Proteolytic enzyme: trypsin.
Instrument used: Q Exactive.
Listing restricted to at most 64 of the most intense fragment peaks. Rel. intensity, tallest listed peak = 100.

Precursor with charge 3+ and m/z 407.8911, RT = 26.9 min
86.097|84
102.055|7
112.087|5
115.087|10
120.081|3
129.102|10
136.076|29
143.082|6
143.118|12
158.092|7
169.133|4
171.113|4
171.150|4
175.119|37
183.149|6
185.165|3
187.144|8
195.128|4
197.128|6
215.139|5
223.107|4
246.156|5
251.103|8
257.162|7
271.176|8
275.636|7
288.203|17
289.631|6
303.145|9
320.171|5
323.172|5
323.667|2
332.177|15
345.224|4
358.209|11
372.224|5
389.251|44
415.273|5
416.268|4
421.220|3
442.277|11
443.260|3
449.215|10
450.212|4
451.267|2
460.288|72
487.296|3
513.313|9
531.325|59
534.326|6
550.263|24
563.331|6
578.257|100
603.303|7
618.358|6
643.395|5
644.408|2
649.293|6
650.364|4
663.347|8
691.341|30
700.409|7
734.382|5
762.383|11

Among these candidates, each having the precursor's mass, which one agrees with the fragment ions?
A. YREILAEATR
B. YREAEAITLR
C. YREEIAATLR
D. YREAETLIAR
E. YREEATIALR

Answer: C, YREEIAATLR. The counts of b and y ions that match are 3 for A, 7 for B, 13 for C, 5 for D and 8 for E.

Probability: 99%
Peaks accounted for:
  175.119 y1
  288.203 y2
  389.251 y3
  195.128 y3 2+
  460.288 y4
  531.325 y5
  644.408 y6
  320.171 b2
  449.215 b3
  578.257 b4
  289.631 b4 2+
  691.341 b5
  762.383 b6
  158.092 y1-NH3
  271.176 y2-NH3
  372.224 y3-NH3
  442.277 y4-H2O
  443.260 y4-NH3
  513.313 y5-H2O
  257.162 y5-H2O 2+
  303.145 b2-NH3
  421.220 a3
  550.263 a4
  663.347 a5
  734.382 a6
  115.087 int(AA-CO)
  143.082 int(AA)
  187.144 int(TL-CO)
  197.128 int(TL-H2O)
  215.139 int(TL)
  86.097 imm L/I
  102.055 imm E
  112.087 imm R-NH3
  136.076 imm Y